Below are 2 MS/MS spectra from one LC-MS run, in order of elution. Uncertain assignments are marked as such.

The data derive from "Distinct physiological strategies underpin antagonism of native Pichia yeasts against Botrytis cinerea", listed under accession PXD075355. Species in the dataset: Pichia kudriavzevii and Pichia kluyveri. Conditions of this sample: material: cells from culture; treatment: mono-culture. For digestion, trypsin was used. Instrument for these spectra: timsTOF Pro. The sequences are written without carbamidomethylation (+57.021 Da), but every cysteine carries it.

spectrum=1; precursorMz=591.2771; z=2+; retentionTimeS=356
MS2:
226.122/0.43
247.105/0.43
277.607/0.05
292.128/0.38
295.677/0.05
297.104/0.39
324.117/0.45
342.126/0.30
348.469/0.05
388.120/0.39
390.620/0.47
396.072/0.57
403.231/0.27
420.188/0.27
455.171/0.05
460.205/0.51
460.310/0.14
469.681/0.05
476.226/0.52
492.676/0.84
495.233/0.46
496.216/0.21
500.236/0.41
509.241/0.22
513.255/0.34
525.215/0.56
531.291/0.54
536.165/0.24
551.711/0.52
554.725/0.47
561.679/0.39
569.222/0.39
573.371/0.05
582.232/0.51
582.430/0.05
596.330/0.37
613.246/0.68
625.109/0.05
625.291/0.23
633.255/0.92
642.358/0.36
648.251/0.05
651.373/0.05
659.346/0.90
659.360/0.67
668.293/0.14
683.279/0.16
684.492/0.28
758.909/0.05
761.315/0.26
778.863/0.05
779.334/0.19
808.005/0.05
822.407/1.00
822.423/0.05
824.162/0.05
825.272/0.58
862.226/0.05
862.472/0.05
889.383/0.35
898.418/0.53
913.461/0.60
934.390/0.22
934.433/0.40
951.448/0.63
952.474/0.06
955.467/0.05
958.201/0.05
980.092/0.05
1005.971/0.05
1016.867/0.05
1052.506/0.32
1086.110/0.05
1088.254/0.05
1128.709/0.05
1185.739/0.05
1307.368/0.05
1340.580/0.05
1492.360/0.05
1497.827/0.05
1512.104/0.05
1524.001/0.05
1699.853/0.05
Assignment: ETEYQQQQK
P(correct): 0.95
Calculated mass: 1180.5360 Da; Mass error: +3.1 ppm; Bond coverage: 6 of 8
Ion assignments: 403.23 = y3, 531.29 = y4, 659.35 = y5, 822.41 = y6, 951.45 = y7, 476.23 = y7++, 1052.51 = y8, 779.33 = b6, 934.43 = y7-NH3, 342.13 = b3-H2O, 633.26 = b5-H2O, 761.32 = b6-H2O, 889.38 = b7-H2O, 420.19 = YQQ internal

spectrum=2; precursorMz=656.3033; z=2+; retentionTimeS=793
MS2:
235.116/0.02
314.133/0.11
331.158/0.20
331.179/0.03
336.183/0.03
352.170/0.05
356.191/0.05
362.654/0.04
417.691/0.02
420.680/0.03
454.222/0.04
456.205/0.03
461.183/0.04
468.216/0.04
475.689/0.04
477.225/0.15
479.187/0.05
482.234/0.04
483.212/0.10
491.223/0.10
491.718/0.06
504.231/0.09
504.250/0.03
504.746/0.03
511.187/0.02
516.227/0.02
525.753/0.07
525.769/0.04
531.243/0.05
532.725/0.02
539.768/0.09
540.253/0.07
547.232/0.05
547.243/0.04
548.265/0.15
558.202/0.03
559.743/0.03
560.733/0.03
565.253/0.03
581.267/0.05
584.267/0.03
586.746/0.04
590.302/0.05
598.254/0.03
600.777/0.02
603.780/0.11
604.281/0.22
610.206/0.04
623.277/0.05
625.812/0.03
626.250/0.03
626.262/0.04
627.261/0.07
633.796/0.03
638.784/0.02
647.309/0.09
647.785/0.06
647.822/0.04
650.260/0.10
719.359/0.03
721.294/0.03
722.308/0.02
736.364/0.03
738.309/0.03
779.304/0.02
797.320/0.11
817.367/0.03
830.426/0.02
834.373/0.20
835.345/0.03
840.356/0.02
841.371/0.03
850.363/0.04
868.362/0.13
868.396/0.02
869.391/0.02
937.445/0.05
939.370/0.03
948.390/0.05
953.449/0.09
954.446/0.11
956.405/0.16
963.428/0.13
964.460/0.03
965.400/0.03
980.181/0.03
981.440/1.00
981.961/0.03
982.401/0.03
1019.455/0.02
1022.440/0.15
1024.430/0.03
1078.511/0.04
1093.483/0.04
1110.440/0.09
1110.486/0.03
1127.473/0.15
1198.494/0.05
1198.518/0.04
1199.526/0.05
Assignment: unidentified